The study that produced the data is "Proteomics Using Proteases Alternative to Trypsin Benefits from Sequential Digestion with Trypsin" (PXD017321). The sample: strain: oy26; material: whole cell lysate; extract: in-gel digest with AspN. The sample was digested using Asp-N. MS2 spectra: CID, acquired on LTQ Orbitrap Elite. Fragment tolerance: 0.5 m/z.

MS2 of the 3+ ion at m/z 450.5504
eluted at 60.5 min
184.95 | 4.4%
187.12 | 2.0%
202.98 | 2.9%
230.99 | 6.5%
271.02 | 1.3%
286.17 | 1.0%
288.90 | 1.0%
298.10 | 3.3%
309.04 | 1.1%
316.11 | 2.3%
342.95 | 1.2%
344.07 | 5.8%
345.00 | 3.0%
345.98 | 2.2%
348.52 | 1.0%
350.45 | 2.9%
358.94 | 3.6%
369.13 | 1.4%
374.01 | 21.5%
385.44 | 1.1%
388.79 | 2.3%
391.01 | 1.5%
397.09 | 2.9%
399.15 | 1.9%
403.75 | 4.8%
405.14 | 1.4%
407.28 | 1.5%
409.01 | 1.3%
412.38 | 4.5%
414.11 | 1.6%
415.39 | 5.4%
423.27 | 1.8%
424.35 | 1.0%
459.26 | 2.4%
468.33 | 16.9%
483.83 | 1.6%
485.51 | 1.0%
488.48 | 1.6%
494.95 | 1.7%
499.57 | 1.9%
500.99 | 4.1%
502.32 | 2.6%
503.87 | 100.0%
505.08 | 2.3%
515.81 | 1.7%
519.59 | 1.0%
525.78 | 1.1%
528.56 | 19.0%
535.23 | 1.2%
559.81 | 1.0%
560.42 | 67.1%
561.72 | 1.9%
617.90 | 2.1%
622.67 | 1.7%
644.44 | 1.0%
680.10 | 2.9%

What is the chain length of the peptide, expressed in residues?
12 residues in total.

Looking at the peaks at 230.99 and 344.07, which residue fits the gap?
The peaks are 113.08 apart, matching leucine or isoleucine (L/I) with residue mass 113.08.

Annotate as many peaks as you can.
y7^2: 403.75
y8^2: 468.33
y9^2: 503.87
y10^2: 560.42
y10^3: 374.01
y11^2: 617.90
b2: 230.99
b3: 344.07
b4-18: 397.09
a2: 202.98
a3: 316.11

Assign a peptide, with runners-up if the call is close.
DDIAEAAERKMT
Probability: 99%
Alternatives: -